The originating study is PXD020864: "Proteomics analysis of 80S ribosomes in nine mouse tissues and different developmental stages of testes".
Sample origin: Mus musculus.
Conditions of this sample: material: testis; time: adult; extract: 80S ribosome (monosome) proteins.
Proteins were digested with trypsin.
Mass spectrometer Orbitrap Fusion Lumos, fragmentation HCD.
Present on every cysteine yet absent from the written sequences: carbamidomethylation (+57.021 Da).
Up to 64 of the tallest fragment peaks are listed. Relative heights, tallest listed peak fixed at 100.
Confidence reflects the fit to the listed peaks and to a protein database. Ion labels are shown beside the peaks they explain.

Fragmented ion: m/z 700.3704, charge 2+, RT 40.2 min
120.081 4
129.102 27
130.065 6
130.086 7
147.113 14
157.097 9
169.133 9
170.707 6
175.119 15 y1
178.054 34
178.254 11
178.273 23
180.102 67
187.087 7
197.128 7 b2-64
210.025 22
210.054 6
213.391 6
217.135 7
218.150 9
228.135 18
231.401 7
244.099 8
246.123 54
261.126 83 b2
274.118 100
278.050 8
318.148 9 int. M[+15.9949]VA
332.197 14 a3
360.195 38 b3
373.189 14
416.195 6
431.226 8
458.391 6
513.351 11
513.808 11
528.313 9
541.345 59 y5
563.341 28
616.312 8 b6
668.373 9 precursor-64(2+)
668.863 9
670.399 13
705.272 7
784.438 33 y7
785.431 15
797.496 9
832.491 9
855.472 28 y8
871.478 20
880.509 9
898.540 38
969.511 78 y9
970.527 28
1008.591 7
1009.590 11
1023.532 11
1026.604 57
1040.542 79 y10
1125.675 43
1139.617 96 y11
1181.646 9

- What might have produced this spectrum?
  IM[+15.9949]VANANEPGVLR - 99%

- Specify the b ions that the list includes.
  b2, b3 and b6.

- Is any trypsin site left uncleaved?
  Missed cleavages: none.